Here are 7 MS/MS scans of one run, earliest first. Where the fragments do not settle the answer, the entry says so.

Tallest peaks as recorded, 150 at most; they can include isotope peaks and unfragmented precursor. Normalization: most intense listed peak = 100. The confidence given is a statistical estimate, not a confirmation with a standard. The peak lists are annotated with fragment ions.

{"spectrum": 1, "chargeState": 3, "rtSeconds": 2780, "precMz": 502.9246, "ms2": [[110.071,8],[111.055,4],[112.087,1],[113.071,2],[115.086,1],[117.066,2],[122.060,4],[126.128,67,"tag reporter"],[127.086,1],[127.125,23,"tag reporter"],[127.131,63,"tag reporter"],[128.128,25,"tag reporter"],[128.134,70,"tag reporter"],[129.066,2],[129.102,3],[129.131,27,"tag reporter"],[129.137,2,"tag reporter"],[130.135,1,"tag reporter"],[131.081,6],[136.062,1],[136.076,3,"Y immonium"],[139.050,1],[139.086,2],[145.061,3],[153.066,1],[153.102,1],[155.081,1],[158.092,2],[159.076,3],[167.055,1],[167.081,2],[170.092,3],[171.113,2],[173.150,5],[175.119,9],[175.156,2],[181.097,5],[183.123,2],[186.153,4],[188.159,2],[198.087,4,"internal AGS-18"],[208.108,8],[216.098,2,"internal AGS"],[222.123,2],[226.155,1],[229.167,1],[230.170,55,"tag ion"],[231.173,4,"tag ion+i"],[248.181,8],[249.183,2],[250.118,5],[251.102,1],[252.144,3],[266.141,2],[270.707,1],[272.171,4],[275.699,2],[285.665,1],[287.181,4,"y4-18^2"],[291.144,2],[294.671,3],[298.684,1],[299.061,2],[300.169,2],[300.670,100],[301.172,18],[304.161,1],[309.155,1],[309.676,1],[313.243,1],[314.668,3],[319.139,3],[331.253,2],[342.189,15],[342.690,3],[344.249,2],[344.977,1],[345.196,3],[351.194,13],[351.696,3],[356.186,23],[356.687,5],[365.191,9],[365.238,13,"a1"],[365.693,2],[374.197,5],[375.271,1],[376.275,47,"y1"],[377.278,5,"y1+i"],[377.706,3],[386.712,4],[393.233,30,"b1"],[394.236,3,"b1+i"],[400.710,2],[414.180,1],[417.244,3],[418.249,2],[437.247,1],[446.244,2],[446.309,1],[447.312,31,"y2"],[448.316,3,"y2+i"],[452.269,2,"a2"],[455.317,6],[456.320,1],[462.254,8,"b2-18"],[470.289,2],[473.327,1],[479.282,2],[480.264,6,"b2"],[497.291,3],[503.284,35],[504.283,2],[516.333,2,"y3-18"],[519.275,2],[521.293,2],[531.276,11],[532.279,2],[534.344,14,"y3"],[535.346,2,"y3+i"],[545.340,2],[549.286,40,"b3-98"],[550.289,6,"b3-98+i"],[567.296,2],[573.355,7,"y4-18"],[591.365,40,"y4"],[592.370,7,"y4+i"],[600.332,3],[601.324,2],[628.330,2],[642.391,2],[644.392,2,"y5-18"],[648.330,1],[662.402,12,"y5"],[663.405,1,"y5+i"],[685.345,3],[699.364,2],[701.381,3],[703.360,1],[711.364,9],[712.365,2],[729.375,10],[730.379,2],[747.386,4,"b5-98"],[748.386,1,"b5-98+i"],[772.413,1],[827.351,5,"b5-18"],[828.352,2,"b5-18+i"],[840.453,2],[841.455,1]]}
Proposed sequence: (tmt)-YSS(ph)PTAGSAK(tmt)
Chance of being right: 0.90
Next best: (tmt)-YSSPT(ph)AGSAK(tmt) (0.10)
Localization is not certain.

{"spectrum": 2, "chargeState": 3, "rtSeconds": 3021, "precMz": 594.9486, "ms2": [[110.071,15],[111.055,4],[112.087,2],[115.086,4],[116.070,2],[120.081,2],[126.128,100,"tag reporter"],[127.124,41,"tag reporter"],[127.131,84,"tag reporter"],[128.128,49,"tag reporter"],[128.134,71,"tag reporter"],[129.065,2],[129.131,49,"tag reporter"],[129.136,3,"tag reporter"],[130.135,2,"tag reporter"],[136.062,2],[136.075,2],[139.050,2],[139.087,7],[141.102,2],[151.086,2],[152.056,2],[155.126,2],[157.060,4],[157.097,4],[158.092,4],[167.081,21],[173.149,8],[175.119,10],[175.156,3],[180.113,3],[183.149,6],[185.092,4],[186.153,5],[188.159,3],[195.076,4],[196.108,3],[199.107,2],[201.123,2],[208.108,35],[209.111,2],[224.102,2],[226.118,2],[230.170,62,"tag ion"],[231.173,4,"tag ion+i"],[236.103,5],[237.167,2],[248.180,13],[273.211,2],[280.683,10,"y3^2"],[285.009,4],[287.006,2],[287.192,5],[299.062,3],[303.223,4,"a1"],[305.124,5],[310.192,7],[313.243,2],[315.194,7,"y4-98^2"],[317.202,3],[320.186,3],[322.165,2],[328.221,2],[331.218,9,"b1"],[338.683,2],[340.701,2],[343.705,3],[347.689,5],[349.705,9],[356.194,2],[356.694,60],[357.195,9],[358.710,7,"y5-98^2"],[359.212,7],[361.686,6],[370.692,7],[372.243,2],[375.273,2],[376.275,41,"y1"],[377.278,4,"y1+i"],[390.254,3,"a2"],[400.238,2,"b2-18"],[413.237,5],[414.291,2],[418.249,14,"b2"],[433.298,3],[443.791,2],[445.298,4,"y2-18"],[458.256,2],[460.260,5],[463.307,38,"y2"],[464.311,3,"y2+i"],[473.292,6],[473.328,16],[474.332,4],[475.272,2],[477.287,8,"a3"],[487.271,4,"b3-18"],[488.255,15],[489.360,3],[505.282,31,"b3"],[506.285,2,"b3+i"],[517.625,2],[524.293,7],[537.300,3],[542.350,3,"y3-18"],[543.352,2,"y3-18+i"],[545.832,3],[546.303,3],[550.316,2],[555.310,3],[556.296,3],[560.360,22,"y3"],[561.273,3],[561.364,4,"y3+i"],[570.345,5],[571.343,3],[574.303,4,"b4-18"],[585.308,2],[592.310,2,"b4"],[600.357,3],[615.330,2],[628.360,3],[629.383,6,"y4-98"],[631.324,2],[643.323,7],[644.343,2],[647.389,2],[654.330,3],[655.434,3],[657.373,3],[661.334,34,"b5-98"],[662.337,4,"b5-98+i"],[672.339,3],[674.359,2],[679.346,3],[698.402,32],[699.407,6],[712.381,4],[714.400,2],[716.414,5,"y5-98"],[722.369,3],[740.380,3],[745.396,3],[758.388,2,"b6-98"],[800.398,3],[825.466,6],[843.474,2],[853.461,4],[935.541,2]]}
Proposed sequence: (tmt)-TSSSS(ph)PLSS(ph)PSK(tmt)
Chance of being right: 0.90
Next best: (tmt)-TSSS(ph)SPLSS(ph)PSK(tmt) (0.05)
Localization is not certain.

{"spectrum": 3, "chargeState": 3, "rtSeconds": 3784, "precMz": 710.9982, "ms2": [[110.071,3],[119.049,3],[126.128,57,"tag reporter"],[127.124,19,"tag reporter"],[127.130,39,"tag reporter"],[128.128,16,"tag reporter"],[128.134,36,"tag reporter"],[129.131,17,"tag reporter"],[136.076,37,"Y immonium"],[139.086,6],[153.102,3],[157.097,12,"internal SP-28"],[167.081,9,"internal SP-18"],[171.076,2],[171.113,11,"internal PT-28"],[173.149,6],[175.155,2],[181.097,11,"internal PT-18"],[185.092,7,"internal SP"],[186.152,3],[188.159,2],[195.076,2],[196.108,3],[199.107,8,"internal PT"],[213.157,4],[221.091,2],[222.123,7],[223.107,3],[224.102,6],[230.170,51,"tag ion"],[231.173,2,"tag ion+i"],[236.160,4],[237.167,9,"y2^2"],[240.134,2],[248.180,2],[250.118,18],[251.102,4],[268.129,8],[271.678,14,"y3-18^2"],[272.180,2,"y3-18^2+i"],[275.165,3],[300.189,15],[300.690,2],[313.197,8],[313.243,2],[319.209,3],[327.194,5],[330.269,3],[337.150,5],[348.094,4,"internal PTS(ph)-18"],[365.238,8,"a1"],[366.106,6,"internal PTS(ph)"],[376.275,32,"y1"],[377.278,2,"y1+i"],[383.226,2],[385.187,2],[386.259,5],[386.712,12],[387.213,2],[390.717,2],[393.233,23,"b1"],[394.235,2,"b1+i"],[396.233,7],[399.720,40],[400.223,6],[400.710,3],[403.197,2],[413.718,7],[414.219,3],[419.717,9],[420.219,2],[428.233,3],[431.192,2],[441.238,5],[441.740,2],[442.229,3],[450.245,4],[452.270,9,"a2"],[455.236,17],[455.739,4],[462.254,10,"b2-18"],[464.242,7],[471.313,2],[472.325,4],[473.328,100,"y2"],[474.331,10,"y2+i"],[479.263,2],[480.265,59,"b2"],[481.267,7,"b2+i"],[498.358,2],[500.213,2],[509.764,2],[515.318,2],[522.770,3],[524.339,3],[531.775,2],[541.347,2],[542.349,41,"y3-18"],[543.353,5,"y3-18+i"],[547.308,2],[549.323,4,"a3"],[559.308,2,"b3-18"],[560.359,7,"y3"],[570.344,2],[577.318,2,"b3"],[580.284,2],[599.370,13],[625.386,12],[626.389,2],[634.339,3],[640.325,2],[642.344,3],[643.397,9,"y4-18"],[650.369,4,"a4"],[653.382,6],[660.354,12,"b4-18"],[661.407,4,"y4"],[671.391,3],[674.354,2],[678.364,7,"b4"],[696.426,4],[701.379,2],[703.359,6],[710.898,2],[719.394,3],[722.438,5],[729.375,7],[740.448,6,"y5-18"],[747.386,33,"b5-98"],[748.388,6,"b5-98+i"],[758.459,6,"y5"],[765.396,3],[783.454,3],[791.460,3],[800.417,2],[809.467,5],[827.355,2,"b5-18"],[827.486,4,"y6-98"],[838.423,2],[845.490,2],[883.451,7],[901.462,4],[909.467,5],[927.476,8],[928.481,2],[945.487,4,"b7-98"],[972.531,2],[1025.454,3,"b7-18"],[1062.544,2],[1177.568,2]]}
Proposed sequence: (tmt)-YSPTS(ph)PTYS(ph)PTSPK(tmt)
Chance of being right: 0.50
Next best: (tmt)-YSPTSPT(ph)YS(ph)PTSPK(tmt) (0.35); other (0.15)
Localization is not certain.

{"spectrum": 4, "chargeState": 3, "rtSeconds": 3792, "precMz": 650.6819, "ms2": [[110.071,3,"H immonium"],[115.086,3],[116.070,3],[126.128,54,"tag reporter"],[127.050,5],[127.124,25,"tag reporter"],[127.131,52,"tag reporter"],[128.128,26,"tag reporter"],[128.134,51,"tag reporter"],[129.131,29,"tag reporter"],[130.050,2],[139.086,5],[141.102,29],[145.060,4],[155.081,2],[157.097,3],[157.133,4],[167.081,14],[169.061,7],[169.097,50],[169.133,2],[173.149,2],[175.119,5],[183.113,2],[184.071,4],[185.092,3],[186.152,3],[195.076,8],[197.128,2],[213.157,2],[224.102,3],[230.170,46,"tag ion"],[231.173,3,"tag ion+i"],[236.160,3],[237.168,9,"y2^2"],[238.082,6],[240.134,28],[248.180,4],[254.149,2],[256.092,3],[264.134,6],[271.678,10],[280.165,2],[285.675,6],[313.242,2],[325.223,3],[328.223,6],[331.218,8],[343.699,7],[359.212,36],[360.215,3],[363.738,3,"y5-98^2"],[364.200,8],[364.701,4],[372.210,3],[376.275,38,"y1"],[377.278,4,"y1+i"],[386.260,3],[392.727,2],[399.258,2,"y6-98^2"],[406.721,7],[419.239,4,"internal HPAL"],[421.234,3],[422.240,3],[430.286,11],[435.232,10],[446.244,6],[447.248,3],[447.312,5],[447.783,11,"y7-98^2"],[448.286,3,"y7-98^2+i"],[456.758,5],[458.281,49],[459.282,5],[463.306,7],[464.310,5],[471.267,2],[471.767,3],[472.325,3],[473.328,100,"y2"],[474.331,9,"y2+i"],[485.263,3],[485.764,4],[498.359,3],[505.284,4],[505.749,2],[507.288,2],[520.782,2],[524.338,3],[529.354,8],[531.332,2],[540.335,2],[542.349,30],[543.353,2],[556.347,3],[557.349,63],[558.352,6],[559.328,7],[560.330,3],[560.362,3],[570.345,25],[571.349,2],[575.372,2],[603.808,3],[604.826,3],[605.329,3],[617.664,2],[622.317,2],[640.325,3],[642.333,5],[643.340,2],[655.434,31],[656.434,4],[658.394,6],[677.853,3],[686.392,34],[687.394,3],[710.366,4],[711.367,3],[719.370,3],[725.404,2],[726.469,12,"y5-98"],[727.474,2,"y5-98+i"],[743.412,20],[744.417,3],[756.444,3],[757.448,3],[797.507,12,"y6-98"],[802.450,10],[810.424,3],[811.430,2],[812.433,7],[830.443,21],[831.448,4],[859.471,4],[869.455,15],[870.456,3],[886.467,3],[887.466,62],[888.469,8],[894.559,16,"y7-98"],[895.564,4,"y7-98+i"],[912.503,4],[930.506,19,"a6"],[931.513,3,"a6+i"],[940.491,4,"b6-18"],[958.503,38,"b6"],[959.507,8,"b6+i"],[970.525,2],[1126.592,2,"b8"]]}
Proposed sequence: (tmt)-ITLPS(ph)HPALGT(ph)PK(tmt)
Chance of being right: 0.85
Next best: (tmt)-IT(ph)LPSHPALGT(ph)PK(tmt) (0.05)
Localization is not certain.

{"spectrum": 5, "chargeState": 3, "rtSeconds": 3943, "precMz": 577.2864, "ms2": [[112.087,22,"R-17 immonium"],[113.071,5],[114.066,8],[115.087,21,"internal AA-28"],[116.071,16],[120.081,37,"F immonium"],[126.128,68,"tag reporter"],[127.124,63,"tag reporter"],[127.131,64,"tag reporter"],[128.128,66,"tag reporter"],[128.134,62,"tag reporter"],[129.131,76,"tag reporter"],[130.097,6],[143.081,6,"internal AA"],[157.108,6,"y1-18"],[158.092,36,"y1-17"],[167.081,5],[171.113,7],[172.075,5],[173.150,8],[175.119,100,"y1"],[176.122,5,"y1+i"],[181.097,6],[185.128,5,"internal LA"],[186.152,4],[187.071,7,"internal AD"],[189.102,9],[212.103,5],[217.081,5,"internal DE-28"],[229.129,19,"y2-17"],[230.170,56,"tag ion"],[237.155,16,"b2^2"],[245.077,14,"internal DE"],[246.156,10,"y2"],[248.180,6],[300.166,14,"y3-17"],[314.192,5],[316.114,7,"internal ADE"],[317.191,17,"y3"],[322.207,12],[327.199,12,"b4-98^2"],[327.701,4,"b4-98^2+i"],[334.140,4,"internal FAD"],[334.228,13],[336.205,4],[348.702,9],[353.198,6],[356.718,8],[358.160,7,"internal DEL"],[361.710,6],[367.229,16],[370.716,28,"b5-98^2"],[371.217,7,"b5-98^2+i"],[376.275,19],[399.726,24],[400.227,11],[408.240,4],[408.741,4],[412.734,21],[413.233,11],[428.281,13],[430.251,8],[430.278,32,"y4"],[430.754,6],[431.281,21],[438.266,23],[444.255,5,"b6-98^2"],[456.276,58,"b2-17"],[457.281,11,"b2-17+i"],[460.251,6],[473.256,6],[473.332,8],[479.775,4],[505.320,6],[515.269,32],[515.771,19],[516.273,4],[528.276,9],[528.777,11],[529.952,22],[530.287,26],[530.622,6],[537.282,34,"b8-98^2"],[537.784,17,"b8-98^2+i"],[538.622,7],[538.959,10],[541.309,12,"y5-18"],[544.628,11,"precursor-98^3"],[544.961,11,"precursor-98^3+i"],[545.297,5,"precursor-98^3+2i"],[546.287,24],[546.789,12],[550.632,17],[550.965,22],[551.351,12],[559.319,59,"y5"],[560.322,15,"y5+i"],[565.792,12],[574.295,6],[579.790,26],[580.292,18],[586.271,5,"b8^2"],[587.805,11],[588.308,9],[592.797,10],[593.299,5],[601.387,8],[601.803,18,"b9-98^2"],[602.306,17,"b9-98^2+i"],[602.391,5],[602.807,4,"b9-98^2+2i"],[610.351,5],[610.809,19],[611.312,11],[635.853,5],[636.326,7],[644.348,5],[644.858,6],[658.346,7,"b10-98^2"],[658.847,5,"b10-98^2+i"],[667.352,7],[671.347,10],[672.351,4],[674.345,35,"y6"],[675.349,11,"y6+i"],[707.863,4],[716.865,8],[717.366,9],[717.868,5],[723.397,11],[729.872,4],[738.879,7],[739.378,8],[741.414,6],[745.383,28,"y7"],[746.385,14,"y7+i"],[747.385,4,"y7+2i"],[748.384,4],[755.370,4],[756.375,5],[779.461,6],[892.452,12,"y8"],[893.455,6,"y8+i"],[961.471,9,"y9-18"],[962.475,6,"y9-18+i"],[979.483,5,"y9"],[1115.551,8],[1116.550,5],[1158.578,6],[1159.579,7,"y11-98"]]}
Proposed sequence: (tmt)-SRPT(ph)SFADELAAR
Chance of being right: 0.50
Next best: (tmt)-SRPTS(ph)FADELAAR (0.45)
Localization is not certain.

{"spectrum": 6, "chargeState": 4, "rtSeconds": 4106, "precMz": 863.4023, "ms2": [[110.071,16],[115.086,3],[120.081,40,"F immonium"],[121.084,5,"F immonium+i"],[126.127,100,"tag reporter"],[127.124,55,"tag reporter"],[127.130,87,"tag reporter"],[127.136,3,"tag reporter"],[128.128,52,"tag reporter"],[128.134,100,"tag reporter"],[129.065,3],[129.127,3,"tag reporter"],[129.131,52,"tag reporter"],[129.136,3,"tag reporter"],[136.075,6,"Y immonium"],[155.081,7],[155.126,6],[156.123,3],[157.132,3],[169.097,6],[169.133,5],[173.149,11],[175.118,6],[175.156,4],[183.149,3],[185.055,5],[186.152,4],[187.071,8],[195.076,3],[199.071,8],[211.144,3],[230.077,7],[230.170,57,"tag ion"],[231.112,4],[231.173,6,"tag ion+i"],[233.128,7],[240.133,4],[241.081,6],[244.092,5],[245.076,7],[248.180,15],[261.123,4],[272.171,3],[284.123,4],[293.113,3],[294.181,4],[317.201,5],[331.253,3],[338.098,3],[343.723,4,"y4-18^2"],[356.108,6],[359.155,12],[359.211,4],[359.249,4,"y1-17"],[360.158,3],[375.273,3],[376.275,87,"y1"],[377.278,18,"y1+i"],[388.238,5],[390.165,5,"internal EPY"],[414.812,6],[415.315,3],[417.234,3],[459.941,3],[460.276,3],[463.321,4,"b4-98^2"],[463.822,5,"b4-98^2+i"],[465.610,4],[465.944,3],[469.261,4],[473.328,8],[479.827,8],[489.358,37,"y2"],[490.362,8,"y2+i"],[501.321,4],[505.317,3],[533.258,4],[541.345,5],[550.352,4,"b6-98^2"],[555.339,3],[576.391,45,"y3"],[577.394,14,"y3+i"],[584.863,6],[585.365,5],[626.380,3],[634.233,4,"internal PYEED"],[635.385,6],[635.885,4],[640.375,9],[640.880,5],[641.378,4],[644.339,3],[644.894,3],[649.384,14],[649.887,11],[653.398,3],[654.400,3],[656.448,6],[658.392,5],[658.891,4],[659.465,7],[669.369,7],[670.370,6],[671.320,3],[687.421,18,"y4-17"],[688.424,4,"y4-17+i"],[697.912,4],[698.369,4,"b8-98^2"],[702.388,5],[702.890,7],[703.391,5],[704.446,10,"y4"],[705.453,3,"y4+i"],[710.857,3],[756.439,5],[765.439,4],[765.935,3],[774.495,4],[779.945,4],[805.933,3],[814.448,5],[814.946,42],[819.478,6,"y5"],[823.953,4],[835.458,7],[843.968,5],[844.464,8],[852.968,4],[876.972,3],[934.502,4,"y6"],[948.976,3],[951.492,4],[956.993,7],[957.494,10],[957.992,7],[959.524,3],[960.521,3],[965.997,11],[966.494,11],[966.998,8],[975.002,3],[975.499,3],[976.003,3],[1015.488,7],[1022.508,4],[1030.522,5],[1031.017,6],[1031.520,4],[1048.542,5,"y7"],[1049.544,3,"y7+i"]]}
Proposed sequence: (tmt)-RK(tmt)LS(ph)SSS(ph)EPYEEDEFNDDQSIK(tmt)
Chance of being right: 0.40
Next best: (tmt)-RK(tmt)LS(ph)SSSEPY(ph)EEDEFNDDQSIK(tmt) (0.25); (tmt)-RK(tmt)LSSS(ph)S(ph)EPYEEDEFNDDQSIK(tmt) (0.05); (tmt)-RK(tmt)LSSS(ph)SEPY(ph)EEDEFNDDQSIK(tmt) (0.05); other (0.25)
Localization is not certain.

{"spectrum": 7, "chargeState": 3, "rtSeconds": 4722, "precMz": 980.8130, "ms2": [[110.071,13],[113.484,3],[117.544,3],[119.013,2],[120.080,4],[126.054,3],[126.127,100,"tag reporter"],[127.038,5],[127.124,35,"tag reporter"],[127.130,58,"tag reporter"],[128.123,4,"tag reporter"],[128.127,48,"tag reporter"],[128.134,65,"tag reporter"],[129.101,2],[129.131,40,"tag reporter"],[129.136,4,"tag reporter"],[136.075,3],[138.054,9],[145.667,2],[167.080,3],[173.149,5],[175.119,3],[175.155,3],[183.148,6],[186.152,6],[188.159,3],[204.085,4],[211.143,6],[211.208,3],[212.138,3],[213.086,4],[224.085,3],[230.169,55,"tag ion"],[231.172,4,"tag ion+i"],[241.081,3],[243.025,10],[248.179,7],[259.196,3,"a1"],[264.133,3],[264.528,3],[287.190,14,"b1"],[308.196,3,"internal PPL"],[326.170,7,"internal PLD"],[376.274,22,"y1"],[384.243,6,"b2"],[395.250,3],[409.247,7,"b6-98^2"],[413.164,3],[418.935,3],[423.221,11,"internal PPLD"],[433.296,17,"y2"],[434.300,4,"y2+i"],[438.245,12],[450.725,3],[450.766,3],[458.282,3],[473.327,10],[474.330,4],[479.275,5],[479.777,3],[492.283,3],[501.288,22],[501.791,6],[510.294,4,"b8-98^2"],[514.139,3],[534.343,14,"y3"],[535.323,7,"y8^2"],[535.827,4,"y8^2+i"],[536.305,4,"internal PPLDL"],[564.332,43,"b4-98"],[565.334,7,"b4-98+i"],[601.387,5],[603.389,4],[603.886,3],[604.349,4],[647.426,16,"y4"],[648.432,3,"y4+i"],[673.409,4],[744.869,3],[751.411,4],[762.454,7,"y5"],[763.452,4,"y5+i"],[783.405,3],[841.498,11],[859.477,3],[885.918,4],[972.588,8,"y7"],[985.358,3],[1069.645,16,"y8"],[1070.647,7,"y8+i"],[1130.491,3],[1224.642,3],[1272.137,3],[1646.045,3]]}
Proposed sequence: (tmt)-GPPT(ph)PRTTPTMS(ph)EEPPLDLTGK(tmt)
Chance of being right: 0.45
Next best: (tmt)-GPPT(ph)PRTTPT(ph)MSEEPPLDLTGK(tmt) (0.35); (tmt)-GPPT(ph)PRTT(ph)PTMSEEPPLDLTGK(tmt) (0.10)
Localization is not certain.

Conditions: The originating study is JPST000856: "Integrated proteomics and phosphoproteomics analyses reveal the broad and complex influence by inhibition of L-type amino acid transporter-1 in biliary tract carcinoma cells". Species sampled: Homo sapiens. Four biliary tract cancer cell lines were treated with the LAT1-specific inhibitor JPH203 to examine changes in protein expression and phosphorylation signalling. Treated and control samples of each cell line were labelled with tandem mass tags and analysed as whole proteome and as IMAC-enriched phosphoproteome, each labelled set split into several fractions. The sample: strain: HuCCT1; material: biliary tract cancer cells; extract: IMAC phosphopeptide enrichment. Cleavage enzyme: trypsin. The instrument in this experiment was Q Exactive.